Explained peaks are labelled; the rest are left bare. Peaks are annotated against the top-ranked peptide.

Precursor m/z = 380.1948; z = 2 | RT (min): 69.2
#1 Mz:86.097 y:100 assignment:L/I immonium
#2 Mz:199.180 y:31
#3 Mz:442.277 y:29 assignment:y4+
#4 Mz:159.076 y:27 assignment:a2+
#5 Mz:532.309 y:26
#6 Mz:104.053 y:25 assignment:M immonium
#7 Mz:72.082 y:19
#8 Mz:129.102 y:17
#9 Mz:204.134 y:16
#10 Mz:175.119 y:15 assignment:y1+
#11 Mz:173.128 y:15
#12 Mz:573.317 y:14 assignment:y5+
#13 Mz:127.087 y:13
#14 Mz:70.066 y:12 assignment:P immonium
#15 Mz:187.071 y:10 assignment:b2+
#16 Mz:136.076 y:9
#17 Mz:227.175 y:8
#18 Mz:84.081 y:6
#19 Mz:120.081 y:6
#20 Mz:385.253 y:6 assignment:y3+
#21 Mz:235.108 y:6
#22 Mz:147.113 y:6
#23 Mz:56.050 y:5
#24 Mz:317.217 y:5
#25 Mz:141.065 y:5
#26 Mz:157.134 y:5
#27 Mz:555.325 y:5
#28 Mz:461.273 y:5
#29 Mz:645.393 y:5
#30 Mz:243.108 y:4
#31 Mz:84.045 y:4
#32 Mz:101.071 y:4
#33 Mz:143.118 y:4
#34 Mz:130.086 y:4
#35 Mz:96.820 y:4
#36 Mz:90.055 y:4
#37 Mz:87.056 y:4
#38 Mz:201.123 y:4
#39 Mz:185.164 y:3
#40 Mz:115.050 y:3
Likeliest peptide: DAMGPLR
Reliability: 0.98
Mods: none | Molecular formula: C31H54N10O10S | Mass error: +0.7 ppm | Explained intensity: 48% | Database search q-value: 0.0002 | Observed mass: 758.375 Da
Likely interfering peptide: LLAGSIGK [z=2] - y1+ 147.113, y2+ 204.134, b2+ 227.175, y3+ 317.217, y5+ 461.273, y6+ 532.309, y7+ 645.393

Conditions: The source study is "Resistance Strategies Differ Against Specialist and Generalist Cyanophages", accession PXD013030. Sample conditions: organism: Synechococcus; treatment: uninfected. The proteins had been digested by trypsin. The fragmentation method was HCD, and the measurements were made on Q Exactive.